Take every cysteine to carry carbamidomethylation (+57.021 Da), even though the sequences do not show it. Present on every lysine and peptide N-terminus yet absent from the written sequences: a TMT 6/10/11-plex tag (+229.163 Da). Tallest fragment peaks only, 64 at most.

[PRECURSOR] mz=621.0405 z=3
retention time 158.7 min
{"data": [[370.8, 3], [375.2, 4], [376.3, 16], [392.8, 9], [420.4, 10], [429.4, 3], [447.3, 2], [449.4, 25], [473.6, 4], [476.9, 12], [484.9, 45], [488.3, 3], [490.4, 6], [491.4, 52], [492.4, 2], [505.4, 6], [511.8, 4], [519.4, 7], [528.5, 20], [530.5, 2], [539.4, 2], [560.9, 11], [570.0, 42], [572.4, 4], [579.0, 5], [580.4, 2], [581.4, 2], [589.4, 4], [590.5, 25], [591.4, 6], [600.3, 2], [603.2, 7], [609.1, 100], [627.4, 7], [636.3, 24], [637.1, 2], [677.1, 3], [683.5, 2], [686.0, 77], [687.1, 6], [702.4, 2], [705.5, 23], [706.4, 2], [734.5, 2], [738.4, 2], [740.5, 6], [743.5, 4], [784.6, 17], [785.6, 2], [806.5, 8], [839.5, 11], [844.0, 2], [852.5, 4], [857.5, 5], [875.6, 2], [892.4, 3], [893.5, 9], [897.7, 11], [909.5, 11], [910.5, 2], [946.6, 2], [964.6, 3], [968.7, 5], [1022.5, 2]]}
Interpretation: ATAVLVIASTDVDK
Certainty: firm, 99%
Share of listed intensity explained: 62%; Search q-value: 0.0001; Organism: Homo sapiens
Fragment ions:
376.3  y1
392.8  b6²⁺
449.4  b7²⁺
484.9  b8²⁺
491.4  y2
492.4  y2 isotope
528.5  b9²⁺
539.4  y8²⁺
570.0  b10-H2O²⁺
579.0  b10²⁺
590.5  y3
591.4  y3 isotope
636.3  b11²⁺ or y10-H2O²⁺
686.0  b12²⁺
705.5  y4
706.4  y4 isotope
743.5  b13²⁺
784.6  b6
785.6  b6 isotope
806.5  y5
875.6  y6-H2O
893.5  y6
897.7  b7
946.6  y7-H2O
964.6  y7
968.7  b8

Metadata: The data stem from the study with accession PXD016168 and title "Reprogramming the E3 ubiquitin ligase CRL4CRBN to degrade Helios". Origin (species): Homo sapiens. Recorded for this sample: run type: fraction series; strain: Jurkat; material: cells; health: T-cell acute lymphoblastic leukemia cell line; time: 4 hours; tmt channels: vehicle (DMSO) x3, ALV1 1 µM, ALV2 1 µM; fraction: 11. Proteins were digested with trypsin. Fragmentation was carried out by CID, with Orbitrap Fusion Lumos as the instrument. Fragment masses are of low resolution, good to about 0.5 m/z.